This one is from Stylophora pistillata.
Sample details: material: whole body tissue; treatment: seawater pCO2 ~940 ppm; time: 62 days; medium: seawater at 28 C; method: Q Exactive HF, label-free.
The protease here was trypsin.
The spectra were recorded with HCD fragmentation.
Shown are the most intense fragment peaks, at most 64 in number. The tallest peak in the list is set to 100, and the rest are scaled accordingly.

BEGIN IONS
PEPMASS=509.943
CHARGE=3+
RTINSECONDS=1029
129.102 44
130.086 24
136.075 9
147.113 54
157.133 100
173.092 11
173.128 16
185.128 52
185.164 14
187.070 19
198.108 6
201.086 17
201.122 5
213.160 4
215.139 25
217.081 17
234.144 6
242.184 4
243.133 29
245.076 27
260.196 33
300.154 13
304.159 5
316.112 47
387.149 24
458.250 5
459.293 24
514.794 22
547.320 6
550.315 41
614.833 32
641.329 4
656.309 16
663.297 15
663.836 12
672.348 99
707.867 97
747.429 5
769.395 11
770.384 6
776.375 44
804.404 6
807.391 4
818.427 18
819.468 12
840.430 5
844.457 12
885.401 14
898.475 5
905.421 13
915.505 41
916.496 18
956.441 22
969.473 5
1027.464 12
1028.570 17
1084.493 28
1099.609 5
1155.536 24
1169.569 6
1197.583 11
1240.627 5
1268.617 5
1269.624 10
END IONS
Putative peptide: IADEAIANRDAQLK
Match confidence: toss-up
Other possibilities: IADEAIANRDAQIK (toss-up)
The I/L forms fit the peaks equally well.
Measured neutral mass: 1526.807 Da
Peak annotations (best match): y1-H2O (129.102); y1-NH3 (130.086); y1 (147.113); a2 (157.133); internal EA-CO (173.092); b2 (185.128); internal AD (187.070); internal EA (201.086); internal DE-CO (217.081); y2-H2O (242.184); internal DE (245.076); y2 (260.196); b3 (300.154); internal ADE (316.112); internal ADEA (387.149); y8++ (458.250); y4 (459.293); y9++ (514.794); y10++ (550.315); y11++ (614.833); y12-NH3++ (663.836); y12++ (672.348); y13++ (707.867); y7 (844.457); y8-NH3 (898.475); y8 (915.505); y10 (1099.609); a12 (1240.627); b12 (1268.617)